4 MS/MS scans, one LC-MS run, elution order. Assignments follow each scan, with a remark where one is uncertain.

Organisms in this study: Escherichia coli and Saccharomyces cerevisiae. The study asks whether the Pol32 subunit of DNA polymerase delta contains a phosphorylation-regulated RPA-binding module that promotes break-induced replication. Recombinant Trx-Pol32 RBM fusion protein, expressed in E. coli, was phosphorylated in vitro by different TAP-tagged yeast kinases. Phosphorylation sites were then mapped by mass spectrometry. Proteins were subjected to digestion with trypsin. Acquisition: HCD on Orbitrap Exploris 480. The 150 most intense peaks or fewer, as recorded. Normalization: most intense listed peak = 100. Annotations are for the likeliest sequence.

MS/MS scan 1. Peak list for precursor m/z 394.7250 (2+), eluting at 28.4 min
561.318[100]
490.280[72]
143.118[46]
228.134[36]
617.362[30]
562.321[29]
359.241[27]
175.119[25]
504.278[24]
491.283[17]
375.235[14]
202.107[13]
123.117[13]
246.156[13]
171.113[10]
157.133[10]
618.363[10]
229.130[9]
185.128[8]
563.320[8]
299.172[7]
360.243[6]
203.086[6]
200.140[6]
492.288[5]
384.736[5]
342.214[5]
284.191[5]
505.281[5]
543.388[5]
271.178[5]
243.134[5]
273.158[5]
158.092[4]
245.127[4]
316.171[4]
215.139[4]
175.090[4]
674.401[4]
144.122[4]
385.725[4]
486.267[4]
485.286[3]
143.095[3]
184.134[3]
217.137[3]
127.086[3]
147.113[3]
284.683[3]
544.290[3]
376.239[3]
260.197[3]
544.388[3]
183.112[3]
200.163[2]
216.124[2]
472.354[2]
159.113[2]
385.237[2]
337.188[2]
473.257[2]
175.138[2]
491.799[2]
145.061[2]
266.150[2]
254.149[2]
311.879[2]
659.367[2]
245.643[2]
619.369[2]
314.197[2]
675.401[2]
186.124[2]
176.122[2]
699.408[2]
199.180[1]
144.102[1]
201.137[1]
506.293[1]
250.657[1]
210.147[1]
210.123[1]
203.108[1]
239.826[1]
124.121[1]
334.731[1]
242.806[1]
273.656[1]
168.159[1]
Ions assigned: 143.118 [internal-GL-CO], 144.122 [internal-GL-CO M+1], 157.133 [internal-LA-CO], 158.092 [y1-NH3], 171.113 [internal-GL], 175.090 [internal-AM-CO], 175.119 [y1], 176.122 [y1 M+1], 185.128 [internal-LA], 200.140 [a3], 203.086 [internal-AM], 210.123 [b3-H2O], 228.134 [b3], 229.130 [y2-NH3], 245.643 [y4++], 246.156 [y2], 271.178 [a4], 299.172 [b4], 316.171 [internal-LAM], 342.214 [y3-NH3], 359.241 [y3], 360.243 [y3 M+1], 385.725 [p-H2O++], 473.257 [y4-NH3], 490.280 [y4], 491.283 [y4 M+1], 492.288 [y4 M+2], 544.290 [y5-NH3], 561.318 [y5], 562.321 [y5 M+1], 563.320 [y5 M+2], 674.401 [y6], 675.401 [y6 M+1]
Possible peptides: {"GGLAMLAR": 0.99}
Formula: C33H61N11O9S | Calculated mass: 787.4374 Da | Backbone bonds with an ion: 6 of 7

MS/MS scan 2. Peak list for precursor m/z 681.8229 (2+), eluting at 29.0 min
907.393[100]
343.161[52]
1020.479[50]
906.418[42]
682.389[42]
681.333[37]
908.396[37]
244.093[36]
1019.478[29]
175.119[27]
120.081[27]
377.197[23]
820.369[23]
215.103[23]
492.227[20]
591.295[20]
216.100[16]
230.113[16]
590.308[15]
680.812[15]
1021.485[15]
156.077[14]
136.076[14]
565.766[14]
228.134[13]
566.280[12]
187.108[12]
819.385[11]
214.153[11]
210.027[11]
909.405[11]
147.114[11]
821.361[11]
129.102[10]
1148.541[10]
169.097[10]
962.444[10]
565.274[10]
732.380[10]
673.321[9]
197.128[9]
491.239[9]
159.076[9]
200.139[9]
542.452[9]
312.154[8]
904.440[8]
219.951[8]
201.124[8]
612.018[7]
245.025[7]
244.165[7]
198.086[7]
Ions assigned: 175.119 [y1], 187.108 [a2], 201.124 [internal-LS], 215.103 [b2], 216.100 [internal-DQ-CO], 244.093 [internal-DQ], 343.161 [b3], 377.197 [y3], 492.227 [y4], 565.766 [y10-H2O++], 591.295 [y5], 820.369 [y7], 907.393 [y8], 908.396 [y8 M+1], 909.405 [y8 M+2], 1020.479 [y9], 1021.485 [y9 M+1], 1148.541 [y10]
Possible peptides: {"VDQLSNDVN[+0.9840]AMR": 0.60, "VDQLSN[+0.9840]DVNAMR": 0.25}

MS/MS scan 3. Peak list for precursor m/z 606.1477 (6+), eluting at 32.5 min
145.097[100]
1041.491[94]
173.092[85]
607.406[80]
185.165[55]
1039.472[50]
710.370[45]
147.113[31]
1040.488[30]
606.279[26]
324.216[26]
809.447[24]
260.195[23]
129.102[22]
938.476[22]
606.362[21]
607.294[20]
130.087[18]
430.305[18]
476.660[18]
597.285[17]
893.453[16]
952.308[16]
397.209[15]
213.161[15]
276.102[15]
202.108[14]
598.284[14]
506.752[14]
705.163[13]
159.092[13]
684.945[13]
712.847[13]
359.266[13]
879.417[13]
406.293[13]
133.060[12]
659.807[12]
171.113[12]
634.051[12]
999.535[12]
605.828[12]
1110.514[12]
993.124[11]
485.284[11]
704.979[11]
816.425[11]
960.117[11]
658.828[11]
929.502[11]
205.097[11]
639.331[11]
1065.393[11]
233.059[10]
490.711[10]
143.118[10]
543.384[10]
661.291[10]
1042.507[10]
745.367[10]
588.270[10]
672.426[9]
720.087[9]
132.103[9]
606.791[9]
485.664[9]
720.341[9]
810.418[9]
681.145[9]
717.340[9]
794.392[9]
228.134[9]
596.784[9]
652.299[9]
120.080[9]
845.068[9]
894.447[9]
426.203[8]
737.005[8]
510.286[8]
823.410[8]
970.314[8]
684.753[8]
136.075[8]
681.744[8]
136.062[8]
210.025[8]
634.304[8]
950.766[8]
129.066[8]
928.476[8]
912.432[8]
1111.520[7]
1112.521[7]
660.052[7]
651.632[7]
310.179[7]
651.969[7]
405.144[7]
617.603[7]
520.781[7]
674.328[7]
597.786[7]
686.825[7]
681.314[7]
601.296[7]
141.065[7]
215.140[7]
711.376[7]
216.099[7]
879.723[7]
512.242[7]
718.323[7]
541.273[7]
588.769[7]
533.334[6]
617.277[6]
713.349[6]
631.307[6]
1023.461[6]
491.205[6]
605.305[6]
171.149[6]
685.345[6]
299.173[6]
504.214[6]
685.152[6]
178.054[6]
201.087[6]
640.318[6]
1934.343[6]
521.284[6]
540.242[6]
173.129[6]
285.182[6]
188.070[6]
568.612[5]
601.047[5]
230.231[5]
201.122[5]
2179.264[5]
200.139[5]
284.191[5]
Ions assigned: 129.102 [y1-H2O], 130.087 [y1-NH3], 147.113 [y1], 185.165 [a2], 213.161 [b2], 260.195 [y2], 359.266 [y3], 430.305 [y4], 543.384 [y5], 588.270 [b10-NH3++], 588.769 [b10-NH3++ M+1], 596.784 [b10++], 672.426 [y6], 685.345 [y12++], 810.418 [y14++], 823.410 [b15-H2O++], 928.476 [y16++]
Possible peptides: {"IVSTQHHHHDLSVATLHVHINHDDCLEIAVLK": 0.90}
Formula: C159H251N49O47S | Calculated mass: 3630.8478 Da | Backbone bonds with an ion: 11 of 31

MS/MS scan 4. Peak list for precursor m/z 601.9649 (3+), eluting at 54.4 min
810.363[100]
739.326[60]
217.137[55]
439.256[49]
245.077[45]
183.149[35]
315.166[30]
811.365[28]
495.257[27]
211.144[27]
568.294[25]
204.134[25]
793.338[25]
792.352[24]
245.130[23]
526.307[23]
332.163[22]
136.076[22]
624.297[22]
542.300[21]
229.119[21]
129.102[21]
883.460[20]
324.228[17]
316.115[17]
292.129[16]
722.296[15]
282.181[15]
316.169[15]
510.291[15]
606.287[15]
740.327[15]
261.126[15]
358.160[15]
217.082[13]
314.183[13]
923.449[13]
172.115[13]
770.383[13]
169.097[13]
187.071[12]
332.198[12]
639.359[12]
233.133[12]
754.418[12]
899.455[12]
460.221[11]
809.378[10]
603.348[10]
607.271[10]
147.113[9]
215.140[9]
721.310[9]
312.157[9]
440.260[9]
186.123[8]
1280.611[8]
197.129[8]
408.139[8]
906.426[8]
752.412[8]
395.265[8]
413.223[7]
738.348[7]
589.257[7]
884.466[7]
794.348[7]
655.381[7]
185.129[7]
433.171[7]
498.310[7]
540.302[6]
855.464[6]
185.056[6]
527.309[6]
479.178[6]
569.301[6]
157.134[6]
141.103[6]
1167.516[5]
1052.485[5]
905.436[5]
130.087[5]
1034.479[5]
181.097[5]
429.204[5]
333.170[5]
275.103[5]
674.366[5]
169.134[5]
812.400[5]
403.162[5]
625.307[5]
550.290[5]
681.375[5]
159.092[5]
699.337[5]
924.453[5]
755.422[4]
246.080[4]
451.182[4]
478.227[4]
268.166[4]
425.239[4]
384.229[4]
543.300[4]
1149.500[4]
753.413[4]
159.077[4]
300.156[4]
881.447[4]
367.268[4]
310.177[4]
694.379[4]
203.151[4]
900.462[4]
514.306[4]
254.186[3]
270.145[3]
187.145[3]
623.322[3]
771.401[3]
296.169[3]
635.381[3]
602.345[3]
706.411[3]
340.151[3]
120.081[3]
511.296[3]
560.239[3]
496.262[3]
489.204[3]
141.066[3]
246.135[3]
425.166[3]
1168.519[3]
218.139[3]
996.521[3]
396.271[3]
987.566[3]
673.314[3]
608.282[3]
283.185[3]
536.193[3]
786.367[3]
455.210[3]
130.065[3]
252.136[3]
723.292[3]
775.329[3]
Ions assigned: 129.102 [y1-H2O], 130.087 [y1-NH3], 136.076 [imm Y], 141.103 [internal-AP-CO], 147.113 [y1], 157.134 [internal-IA-CO], 159.077 [internal-AD-CO], 169.097 [internal-AP], 183.149 [internal-PI-CO], 185.129 [internal-IA], 186.123 [y2-H2O], 187.071 [internal-AD], 197.129 [b2-CH4SO], 204.134 [y2], 211.144 [internal-PI], 217.082 [internal-DE-CO], 233.133 [a2], 245.077 [internal-DE], 246.080 [internal-DE M+1], 261.126 [b2], 268.166 [b3-CH4SO], 282.181 [internal-IAP], 283.185 [internal-IAP M+1], 292.129 [internal-YQ], 300.156 [internal-IAD], 314.183 [y3-H2O], 315.166 [y3-NH3], 316.115 [internal-ADE], 324.228 [internal-PIL], 332.163 [b3], 332.198 [y3], 340.151 [internal-LD[-18.0106]E], 395.265 [internal-IAPI], 396.271 [internal-IAPI M+1], 408.139 [internal-DEY], 478.227 [y4-NH3], 479.178 [internal-ADEY], 495.257 [y4], 496.262 [y4 M+1], 514.306 [a5], 542.300 [b5], 543.300 [b5 M+1], 550.290 [internal-PILD[-18.0106]E], 606.287 [y5-H2O], 607.271 [y5-NH3], 624.297 [y5], 655.381 [b6], 721.310 [y6-H2O], 722.296 [y6-NH3], 739.326 [y6], 740.327 [y6 M+1], 752.412 [b7], 753.413 [b7 M+1], 792.352 [y7-H2O], 793.338 [y7-NH3], 794.348 [y7-NH3 M+1], 810.363 [y7], 811.365 [y7 M+1], 881.447 [b8], 905.436 [y8-H2O], 906.426 [y8-NH3], 923.449 [y8], 924.453 [y8 M+1], 1034.479 [y9-H2O], 1052.485 [y9], 1149.500 [y10]
Possible peptides: {"M[+15.9949]IAPILD[-18.0106]EIADEYQGK": 0.80, "M[+15.9949]IAPILDE[-18.0106]IADEYQGK": 0.05}